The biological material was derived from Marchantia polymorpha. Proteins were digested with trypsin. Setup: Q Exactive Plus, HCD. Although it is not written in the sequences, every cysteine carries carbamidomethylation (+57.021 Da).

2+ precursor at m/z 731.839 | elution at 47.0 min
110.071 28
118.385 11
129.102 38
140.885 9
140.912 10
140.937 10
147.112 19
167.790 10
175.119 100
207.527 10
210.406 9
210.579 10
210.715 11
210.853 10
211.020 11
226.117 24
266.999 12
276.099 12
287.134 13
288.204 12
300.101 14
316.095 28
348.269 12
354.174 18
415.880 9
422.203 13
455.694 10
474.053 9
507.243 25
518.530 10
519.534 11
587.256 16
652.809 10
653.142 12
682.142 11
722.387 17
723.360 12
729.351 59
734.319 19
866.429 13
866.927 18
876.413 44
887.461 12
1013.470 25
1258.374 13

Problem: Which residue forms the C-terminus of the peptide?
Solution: R, that is, arginine.

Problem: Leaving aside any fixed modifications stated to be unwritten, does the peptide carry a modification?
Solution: No, there is none to report.

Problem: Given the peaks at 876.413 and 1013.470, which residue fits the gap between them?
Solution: They sit 137.057 apart, and that matches histidine (H) (residue mass 137.059).

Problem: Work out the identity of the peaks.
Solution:
y1 +R	175.119
y6	729.351
y7 +F	876.413
y8 +H	1013.470
y8²⁺	507.243
y11²⁺ +GAY	652.809
b4	287.134
b6 +YH	587.256
b7 +F	734.319
internal PQ	226.117
immonium H	110.071

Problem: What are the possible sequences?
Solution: ASGAYHFPQDVDR
Match confidence: very strong

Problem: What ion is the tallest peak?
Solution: The annotation at m/z 175.119 is y1, which stands for the last residue (R), charge 1+.

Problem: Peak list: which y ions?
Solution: y1, y6, y7, y8 and y11.

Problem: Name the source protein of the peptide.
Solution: Uncharacterized protein (AXG93_4079s1300, A0A176VT94), residues 392 to 404.